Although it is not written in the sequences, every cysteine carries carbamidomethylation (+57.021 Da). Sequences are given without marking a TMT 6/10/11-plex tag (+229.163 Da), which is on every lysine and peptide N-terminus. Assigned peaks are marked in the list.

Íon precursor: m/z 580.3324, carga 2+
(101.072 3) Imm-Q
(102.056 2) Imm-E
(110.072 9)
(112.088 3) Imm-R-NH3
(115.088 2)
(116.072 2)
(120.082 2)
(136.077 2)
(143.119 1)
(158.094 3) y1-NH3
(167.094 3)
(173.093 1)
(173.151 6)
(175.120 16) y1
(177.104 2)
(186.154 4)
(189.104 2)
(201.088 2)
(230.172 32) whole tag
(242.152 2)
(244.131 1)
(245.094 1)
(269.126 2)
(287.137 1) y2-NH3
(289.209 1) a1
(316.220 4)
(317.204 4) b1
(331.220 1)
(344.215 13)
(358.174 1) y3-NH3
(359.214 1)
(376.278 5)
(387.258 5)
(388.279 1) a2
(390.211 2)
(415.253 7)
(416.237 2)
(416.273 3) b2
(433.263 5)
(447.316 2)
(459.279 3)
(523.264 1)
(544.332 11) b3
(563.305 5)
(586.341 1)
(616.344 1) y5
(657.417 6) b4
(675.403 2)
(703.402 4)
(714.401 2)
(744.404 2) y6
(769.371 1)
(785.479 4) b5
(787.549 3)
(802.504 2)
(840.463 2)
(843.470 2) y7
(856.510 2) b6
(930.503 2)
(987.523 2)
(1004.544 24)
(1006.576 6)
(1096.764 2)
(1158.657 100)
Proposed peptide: SVQLQAER (99%)
Mods: only the fixed ones | Molecular formula: C46[13C]4H87N14[15N]O16 | Calculated monoisotopic mass: 1158.6560 Da | Error: -4.9 ppm | Share of listed intensity explained: 28% | Bond coverage: 7 of 7 | Neutral mass: 1158.650 Da | Residues whose order the peaks leave open: none

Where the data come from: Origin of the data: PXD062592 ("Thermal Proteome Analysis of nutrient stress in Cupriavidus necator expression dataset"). Taxonomy: Cupriavidus necator H16. Experimental condition: strain: H16; material: cells. Peptides were produced with trypsin as the protease. The spectra were recorded on Q Exactive. Multiply charged fragments may be listed at their singly charged m/z, since the data were charge-deconvoluted.